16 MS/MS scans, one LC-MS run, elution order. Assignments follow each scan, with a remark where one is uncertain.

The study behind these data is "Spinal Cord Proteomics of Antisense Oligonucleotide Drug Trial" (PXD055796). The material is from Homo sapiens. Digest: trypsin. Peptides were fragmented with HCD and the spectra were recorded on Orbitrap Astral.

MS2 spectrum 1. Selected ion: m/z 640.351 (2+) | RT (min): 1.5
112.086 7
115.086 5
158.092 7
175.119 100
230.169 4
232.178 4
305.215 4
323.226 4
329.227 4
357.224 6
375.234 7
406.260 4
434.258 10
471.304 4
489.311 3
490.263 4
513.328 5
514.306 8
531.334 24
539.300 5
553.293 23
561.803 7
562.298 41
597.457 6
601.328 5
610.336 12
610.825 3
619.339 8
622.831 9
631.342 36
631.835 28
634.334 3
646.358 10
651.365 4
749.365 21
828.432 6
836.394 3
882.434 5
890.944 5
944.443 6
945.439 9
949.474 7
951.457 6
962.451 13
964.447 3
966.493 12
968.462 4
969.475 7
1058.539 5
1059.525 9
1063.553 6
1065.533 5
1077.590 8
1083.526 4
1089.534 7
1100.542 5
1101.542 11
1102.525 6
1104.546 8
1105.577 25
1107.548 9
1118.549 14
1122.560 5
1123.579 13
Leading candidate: [TMTpro]-EAEDSLRR 95%
Matched intensity: 52%
Taxon: Homo sapiens
Order not fixed by the main ion series: A2-E3
What each peak is:
- 175.12: y1
- 531.33: y4
- 646.36: y5
- 434.26: b1
- 634.33: b3
- 749.37: b4
- 836.39: b5
- 949.47: b6
- 1105.58: b7
- 553.29: b7++
- 158.09: y1-NH3
- 513.33: y4-H2O
- 514.31: y4-NH3
- 828.43: y7-H2O
- 406.26: a1
- 1077.59: a7
- 631.34: precursor-H2O++
- 631.84: precursor-NH3++
- 357.22: int SLR
- 112.09: Imm-R-NH3
- 305.22: whole tag

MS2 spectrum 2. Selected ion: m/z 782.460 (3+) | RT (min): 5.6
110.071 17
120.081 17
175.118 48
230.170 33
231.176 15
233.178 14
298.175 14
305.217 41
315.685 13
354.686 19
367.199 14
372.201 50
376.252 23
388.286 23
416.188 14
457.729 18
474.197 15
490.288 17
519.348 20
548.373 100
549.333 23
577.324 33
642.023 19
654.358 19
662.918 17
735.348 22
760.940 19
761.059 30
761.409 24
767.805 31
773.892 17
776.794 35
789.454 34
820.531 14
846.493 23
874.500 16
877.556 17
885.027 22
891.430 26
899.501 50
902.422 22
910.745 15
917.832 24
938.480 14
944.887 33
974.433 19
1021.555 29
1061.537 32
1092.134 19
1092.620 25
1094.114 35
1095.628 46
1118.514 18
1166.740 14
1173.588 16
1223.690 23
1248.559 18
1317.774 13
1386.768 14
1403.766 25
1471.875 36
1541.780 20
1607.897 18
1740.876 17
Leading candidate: [TMTpro]-ANSPSLFGTEGK[TMTpro]PK[TMTpro] 99%
Matched intensity: 31%
Taxon: Homo sapiens
Order not fixed by the main ion series: P4-S5, G8-T9, G11-K12, P13-K14
What each peak is:
- 548.37: y2
- 519.35: y4++
- 1166.74: y5
- 662.92: y7++
- 1471.88: y8
- 885.03: y11++
- 376.25: b1
- 490.29: b2
- 577.32: b3
- 761.41: b5
- 874.50: b6
- 1021.56: b7
- 899.50: b12++
- 549.33: a3
- 776.79: precursor-NH3+++
- 298.18: int PSL
- 120.08: Imm-F

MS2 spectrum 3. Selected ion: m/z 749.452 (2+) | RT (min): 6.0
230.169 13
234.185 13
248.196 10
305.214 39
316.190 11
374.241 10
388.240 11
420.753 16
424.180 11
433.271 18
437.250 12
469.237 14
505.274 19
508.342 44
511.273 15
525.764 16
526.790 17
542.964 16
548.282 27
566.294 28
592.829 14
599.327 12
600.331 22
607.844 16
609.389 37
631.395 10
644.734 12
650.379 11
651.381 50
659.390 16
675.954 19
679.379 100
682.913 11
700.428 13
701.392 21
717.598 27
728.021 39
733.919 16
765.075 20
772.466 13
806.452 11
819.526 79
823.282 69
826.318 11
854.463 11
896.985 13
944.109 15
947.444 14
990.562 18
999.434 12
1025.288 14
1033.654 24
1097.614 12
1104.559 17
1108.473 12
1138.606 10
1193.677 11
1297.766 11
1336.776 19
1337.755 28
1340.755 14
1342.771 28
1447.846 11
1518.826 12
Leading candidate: [TMTpro]-C[Carbamidomethyl]TLPLTGK[TMTpro] 95%
Matched intensity: 35%
Taxon: Homo sapiens
Order not fixed by the main ion series: P4-L5, G7-K8
What each peak is:
- 508.34: y2
- 609.39: y3
- 819.53: y5
- 1033.65: y7
- 566.29: b2
- 679.38: b3
- 990.56: b6
- 548.28: b2-H2O
- 437.25: a1
- 651.38: a3
- 305.21: whole tag

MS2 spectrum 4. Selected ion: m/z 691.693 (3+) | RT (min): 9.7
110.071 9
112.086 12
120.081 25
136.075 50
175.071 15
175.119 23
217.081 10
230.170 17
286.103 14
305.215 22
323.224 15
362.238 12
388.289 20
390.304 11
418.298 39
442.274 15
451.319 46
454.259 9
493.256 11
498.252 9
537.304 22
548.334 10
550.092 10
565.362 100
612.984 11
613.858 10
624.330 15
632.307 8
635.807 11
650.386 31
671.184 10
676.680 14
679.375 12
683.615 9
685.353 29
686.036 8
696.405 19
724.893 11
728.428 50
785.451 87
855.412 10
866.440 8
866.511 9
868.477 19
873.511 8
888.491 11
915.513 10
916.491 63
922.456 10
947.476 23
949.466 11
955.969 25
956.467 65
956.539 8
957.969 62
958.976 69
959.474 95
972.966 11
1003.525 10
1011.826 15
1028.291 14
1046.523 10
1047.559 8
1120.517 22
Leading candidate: [TMTpro]-LFYGMSSDTAMNK[TMTpro] 99%
Matched intensity: 39%
Taxon: Homo sapiens
Order not fixed by the main ion series: S7-A10, M11-N12
What each peak is:
- 451.32: y1
- 696.41: y3
- 418.30: b1
- 565.36: b2
- 728.43: b3
- 785.45: b4
- 916.49: b5
- 1003.53: b6
- 548.33: y2-NH3
- 679.38: y3-NH3
- 635.81: y9-H2O++
- 390.30: a1
- 888.49: a5
- 120.08: Imm-F
- 136.08: Imm-Y
- 305.22: whole tag

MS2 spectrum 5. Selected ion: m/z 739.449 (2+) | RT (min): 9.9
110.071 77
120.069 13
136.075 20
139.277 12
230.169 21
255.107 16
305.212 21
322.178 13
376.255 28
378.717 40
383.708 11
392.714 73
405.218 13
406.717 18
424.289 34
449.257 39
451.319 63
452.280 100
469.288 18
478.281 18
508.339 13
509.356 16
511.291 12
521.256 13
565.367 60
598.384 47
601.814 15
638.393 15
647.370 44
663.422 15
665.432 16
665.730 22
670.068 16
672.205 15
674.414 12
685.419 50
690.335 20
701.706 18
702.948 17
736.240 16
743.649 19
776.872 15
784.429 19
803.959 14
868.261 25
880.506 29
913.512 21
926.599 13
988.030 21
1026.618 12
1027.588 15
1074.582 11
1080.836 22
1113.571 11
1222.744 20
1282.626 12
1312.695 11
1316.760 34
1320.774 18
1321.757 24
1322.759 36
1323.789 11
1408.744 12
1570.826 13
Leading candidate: [TMTpro]-FLDLSFK[TMTpro] 90%
Matched intensity: 28%
Taxon: Homo sapiens
Order not fixed by the main ion series: D3-L4
What each peak is:
- 451.32: y1
- 598.38: y2
- 685.42: y3
- 1026.62: y6
- 452.28: b1
- 565.37: b2
- 880.51: b5
- 1027.59: b6
- 424.29: a1
- 305.21: whole tag

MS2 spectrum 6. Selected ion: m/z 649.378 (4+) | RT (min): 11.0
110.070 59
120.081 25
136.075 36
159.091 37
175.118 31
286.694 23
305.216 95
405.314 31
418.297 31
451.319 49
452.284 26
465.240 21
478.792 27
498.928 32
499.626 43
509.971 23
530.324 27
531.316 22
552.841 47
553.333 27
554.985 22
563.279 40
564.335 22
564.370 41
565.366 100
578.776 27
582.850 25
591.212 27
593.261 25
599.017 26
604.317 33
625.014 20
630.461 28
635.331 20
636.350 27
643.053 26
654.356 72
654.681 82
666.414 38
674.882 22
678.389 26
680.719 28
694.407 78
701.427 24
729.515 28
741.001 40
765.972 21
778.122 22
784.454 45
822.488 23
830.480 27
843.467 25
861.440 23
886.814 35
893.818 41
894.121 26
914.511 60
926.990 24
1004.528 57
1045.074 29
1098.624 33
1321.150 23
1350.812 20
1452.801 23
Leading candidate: [TMTpro]-FLEQQNK[TMTpro]ALAAELNQLR 99%
Matched intensity: 26%
Taxon: Homo sapiens
Order not fixed by the main ion series: Q4-N6, A11-L16
What each peak is:
- 175.12: y1
- 843.47: y7
- 914.51: y8
- 1098.62: y10
- 765.97: y11++
- 452.28: b1
- 565.37: b2
- 694.41: b3
- 784.45: b8++
- 666.41: a3
- 120.08: Imm-F
- 305.22: whole tag

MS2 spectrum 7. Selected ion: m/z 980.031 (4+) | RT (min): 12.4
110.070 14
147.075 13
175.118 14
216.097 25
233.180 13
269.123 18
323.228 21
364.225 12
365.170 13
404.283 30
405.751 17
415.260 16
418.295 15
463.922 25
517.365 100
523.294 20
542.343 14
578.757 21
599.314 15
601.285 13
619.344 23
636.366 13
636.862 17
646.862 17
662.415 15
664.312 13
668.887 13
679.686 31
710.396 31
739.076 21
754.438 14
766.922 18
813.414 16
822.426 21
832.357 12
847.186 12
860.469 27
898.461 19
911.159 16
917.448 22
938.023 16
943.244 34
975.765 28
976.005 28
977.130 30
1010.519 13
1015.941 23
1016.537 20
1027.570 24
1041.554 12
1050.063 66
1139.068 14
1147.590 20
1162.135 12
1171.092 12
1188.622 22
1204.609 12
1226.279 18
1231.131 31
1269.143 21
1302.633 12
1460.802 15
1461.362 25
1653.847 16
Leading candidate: [TMTpro]-VIPSQESVQLASQFPGAITLTHSGGHFIPAAAPQR 60%
What each peak is:
- 175.12: y1
- 710.40: y7
- 1050.06: y21++
- 1231.13: y24++
- 404.28: b1
- 517.37: b2
- 1147.59: y11-NH3
- 1204.61: y12-NH3
- 1041.55: y21-NH3++
- 1027.57: b7-H2O
- 975.77: precursor-NH3++++
- 110.07: Imm-H

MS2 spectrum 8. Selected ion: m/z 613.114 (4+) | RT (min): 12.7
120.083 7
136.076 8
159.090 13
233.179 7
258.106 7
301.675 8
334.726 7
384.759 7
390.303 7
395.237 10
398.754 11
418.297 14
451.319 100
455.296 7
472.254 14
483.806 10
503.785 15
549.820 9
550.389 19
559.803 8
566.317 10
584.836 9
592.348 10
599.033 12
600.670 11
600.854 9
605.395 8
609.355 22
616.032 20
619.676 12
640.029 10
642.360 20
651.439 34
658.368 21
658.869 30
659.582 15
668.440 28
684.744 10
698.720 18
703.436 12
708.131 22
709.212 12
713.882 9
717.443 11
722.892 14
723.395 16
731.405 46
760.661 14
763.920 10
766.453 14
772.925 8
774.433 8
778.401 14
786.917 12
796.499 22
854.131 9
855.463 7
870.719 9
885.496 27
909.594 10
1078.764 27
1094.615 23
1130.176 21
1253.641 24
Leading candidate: [TMTpro]-LLHQLGFSDEQILTVK[TMTpro] 99%
Matched intensity: 41%
Taxon: Homo sapiens
Order not fixed by the main ion series: L2-H3, F7-S8
What each peak is:
- 451.32: y1
- 550.39: y2
- 651.44: y3
- 418.30: b1
- 668.44: b3
- 334.73: b3++
- 796.50: b4
- 398.75: b4++
- 909.59: b5
- 455.30: b5++
- 483.81: b6++
- 600.85: b8++
- 658.37: b9++
- 722.89: b10++
- 786.92: b11++
- 592.35: b8-NH3++
- 713.88: b10-H2O++
- 778.40: b11-NH3++
- 390.30: a1
- 120.08: Imm-F
- 658.87: b9++ iso1
- 723.40: b10++ iso1

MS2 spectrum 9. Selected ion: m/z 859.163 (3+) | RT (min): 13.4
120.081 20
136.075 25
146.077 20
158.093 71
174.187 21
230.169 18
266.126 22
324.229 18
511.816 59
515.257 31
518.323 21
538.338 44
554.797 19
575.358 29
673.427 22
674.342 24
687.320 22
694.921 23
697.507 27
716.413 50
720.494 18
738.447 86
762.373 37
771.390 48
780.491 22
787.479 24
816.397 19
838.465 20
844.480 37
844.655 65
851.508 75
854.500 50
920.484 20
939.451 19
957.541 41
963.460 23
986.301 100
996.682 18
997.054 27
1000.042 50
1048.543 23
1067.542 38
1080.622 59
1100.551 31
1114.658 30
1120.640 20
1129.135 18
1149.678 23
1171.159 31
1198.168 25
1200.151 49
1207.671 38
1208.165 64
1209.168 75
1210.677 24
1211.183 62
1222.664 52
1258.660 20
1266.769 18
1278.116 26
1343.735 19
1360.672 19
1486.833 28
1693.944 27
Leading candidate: [TMTpro]-LFTTVRPLIEVQLSEEQIR 90%
Matched intensity: 17%
Taxon: Homo sapiens
Order not fixed by the main ion series: L1-R6, P7-I9, E10-V11, L13-S14, Q17-R19
What each peak is:
- 674.34: y5
- 511.82: b6++
- 673.43: b9++
- 787.48: b11++
- 851.51: b12++
- 1080.62: b16++
- 158.09: y1-NH3
- 997.05: y17-H2O++
- 120.08: Imm-F

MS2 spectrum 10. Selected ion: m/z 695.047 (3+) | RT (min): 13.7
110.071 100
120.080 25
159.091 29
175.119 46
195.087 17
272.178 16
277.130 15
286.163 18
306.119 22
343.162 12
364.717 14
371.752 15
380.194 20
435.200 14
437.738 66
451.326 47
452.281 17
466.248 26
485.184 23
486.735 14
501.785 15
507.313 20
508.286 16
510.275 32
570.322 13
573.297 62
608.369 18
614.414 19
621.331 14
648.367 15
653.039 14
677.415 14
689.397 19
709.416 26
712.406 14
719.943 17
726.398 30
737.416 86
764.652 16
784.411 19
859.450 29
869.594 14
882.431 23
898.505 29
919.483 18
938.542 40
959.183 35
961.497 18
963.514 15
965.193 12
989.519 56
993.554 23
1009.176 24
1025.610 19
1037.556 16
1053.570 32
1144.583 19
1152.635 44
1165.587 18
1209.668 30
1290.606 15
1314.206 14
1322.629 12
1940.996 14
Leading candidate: [TMTpro]-FGVEHGVDIVFASFVR 99%
Matched intensity: 40%
Taxon: Homo sapiens
Order not fixed by the main ion series: G2-V3, I9-A12, S13-V15
What each peak is:
- 175.12: y1
- 508.29: y4
- 938.54: y8
- 1053.57: y9
- 1152.64: y10
- 1209.67: y11
- 452.28: b1
- 608.37: b3
- 737.42: b4
- 437.74: b5++
- 466.25: b6++
- 573.30: b8++
- 709.42: a4
- 110.07: Imm-H
- 120.08: Imm-F

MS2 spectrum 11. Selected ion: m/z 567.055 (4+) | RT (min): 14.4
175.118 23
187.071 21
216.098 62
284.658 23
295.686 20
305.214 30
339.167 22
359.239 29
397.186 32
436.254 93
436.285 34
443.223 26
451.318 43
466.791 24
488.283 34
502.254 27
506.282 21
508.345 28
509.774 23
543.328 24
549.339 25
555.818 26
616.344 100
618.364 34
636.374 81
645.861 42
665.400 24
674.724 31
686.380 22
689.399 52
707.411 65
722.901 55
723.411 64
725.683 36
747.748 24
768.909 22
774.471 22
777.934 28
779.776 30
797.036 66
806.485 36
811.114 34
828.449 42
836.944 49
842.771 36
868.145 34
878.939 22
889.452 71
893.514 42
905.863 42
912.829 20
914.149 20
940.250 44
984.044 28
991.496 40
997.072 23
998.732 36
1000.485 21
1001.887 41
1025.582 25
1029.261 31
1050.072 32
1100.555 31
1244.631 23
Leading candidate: [TMTpro]-MLSAVSQQVQC[Carbamidomethyl]IQEALR 99%
Matched intensity: 34%
Taxon: Homo sapiens
Order not fixed by the main ion series: Q8-Q10, C11-I12, A15-L16
What each peak is:
- 175.12: y1
- 359.24: y3
- 488.28: y4
- 616.34: y5
- 889.45: y7
- 1244.63: y10
- 436.25: b1
- 549.34: b2
- 636.37: b3
- 707.41: b4
- 806.49: b5
- 893.51: b6
- 1000.49: y8-NH3
- 618.36: b3-H2O
- 689.40: b4-H2O
- 443.22: int VSQQ
- 305.21: whole tag

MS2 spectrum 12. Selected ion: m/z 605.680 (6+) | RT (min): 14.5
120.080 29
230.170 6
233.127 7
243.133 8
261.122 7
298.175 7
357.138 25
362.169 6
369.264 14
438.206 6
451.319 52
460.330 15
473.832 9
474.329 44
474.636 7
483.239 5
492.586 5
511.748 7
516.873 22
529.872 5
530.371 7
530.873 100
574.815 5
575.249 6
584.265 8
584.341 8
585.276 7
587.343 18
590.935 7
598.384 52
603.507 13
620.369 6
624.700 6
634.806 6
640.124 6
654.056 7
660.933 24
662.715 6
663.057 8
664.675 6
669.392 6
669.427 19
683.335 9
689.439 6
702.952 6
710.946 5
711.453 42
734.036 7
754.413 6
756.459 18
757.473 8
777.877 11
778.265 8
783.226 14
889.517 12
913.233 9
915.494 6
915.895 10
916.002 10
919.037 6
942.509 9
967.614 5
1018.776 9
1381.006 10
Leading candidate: [TMTpro]-K[TMTpro]PLLPYTPGSDVAGVIEAVGDNASAFK[TMTpro] 90%
Matched intensity: 57%
Taxon: Homo sapiens
Order not fixed by the main ion series: P2-L3, P5-Y6, P8-D11, V12-A23
What each peak is:
- 451.32: y1
- 598.38: y2
- 669.43: y3
- 756.46: y4
- 369.26: b1++
- 474.33: b3++
- 530.87: b4++
- 660.93: b6++
- 711.45: b7++
- 889.52: b11++
- 754.41: y12-H2O++
- 702.95: b7-NH3++
- 233.13: int PY-CO
- 243.13: int IE
- 261.12: int PY
- 357.14: int PGSD
- 362.17: int PYT
- 584.34: int PLLPY
- 120.08: Imm-F

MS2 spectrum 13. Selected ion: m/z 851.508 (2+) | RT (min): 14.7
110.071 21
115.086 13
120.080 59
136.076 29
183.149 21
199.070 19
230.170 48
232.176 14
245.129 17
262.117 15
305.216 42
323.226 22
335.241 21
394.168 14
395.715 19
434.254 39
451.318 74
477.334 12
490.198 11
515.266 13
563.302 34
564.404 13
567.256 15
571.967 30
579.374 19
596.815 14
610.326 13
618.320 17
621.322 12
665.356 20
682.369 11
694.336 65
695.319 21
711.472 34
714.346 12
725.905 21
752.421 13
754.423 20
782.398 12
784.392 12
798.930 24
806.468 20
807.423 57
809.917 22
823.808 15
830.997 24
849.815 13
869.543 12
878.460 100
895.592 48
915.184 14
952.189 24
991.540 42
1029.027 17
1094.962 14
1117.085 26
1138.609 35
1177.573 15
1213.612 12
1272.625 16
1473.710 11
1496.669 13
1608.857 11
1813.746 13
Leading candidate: [TMTpro]-EEMLALFLK[TMTpro] 99%
Matched intensity: 42%
Taxon: Homo sapiens
Order not fixed by the main ion series: none
What each peak is:
- 451.32: y1
- 564.40: y2
- 711.47: y3
- 895.59: y5
- 434.25: b1
- 563.30: b2
- 694.34: b3
- 807.42: b4
- 878.46: b5
- 991.54: b6
- 1138.61: b7
- 120.08: Imm-F
- 305.22: whole tag

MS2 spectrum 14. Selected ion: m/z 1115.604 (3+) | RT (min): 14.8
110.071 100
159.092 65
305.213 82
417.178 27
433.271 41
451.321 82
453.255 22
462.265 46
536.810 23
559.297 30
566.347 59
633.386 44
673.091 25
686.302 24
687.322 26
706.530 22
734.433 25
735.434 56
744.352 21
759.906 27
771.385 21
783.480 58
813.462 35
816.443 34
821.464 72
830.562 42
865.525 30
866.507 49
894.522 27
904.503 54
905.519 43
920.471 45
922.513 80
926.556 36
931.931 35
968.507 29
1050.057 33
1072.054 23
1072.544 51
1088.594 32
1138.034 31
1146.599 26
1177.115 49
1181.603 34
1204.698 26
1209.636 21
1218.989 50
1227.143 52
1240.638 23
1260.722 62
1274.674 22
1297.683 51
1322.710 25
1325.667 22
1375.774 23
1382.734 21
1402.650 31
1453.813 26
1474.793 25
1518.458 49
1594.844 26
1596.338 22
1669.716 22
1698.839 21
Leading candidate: [TMTpro]-QTVTSTPC[Carbamidomethyl]WIELHLNGPLQWLDK[TMTpro] 90%
Matched intensity: 35%
Order not fixed by the main ion series: T2-V3, P7-N15, G16-Q19, W20-L21
What each peak is:
- 451.32: y1
- 566.35: y2
- 1260.72: y8
- 433.27: b1
- 633.39: b3
- 734.43: b4
- 821.46: b5
- 922.51: b6
- 1240.64: b19++
- 904.50: b6-H2O
- 920.47: b13-H2O++
- 894.52: a6
- 110.07: Imm-H
- 159.09: Imm-W
- 305.21: whole tag

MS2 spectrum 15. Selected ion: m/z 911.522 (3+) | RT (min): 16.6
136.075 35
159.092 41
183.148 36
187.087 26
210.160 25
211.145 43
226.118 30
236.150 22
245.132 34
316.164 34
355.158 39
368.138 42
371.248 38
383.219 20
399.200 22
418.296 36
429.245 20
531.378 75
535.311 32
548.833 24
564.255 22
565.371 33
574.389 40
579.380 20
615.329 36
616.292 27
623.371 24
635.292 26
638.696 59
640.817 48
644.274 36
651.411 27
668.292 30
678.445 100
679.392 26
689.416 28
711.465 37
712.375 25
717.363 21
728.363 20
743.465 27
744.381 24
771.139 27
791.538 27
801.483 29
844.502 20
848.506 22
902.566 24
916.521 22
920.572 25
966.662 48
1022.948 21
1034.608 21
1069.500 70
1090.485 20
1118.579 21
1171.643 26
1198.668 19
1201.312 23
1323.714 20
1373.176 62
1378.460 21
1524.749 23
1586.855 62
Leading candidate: [TMTpro]-ILPDTPQEPFALWEILNK[TMTpro] 99%
Matched intensity: 27%
Taxon: Homo sapiens
Order not fixed by the main ion series: P3-D4, P6-E8, P9-W13, N17-K18
What each peak is:
- 565.37: y2
- 678.45: y3
- 791.54: y4
- 920.57: y5
- 418.30: b1
- 531.38: b2
- 743.47: b4
- 844.50: b5
- 1198.67: b8
- 902.57: y5-H2O
- 316.16: int PFA
- 355.16: int PQE
- 615.33: int PFALW
- 668.29: int PDTPQE
- 159.09: Imm-W

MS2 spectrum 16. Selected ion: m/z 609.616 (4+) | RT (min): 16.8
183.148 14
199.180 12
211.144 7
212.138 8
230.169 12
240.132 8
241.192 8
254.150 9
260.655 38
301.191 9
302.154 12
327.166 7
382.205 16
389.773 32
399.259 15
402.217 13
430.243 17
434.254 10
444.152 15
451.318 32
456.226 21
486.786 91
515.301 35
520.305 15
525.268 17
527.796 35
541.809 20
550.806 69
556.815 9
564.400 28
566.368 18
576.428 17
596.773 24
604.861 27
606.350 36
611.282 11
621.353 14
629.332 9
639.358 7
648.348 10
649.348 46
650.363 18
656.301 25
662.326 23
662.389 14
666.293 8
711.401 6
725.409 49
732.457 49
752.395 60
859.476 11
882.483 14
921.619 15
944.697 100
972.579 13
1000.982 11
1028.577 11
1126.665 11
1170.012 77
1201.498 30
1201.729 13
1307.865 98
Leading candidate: [TMTpro]-ESQPLLGTVIDGMLLLK[TMTpro] 90%
Matched intensity: 14%
Taxon: Homo sapiens
Order not fixed by the main ion series: S2-Q3, P4-L5, G7-G12, M13-L15
What each peak is:
- 451.32: y1
- 564.40: y2
- 921.62: y5
- 732.46: y11++
- 434.25: b1
- 649.35: b3
- 859.48: b5
- 972.58: b6
- 621.35: a3